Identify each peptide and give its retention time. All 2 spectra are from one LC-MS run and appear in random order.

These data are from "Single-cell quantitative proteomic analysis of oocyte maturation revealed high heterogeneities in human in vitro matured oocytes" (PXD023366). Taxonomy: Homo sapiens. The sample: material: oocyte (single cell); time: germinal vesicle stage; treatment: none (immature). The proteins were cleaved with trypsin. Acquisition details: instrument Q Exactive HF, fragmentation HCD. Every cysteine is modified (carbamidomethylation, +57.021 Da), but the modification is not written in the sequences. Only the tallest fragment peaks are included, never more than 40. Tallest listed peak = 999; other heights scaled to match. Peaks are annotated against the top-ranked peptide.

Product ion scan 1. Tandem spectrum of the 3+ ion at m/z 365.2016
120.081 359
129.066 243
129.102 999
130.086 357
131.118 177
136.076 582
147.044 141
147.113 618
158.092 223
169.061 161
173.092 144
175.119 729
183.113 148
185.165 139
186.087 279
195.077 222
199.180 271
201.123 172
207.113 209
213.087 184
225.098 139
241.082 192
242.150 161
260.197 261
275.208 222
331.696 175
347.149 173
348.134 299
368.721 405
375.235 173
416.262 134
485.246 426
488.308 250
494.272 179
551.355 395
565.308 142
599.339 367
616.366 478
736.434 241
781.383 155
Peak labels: 147.11 y1+; 275.21 y2+; 551.36 y4+; 736.43 y6+; 368.72 y6++; 129.10 y1-H2O+; 130.09 y1-NH3+; 331.70 y5-NH3++; 241.08 b2-H2O+; 136.08 Imm-Y
Ranked matches: {"EEVGQYLKK": "near certain"}
Recorded at 10.4 min

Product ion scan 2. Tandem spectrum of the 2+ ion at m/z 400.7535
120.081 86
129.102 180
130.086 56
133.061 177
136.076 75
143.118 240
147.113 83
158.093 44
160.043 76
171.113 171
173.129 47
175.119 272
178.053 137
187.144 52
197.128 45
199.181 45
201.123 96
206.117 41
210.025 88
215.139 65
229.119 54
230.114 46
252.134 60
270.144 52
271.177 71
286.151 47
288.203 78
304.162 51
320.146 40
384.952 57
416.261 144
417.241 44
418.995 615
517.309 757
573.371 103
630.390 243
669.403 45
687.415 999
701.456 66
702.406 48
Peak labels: 175.12 y1+; 288.20 y2+; 416.26 y3+; 517.31 y4+; 630.39 y5+; 687.42 y6+; 171.11 b2+; 158.09 y1-NH3+; 271.18 y2-NH3+; 669.40 y6-H2O+; 143.12 a2+; 187.14 IT-CO internal; 197.13 IT-H2O internal; 215.14 IT internal; 230.11 TQ internal
Ranked matches: {"LGITQLR": "near certain"}
Recorded at 20.2 min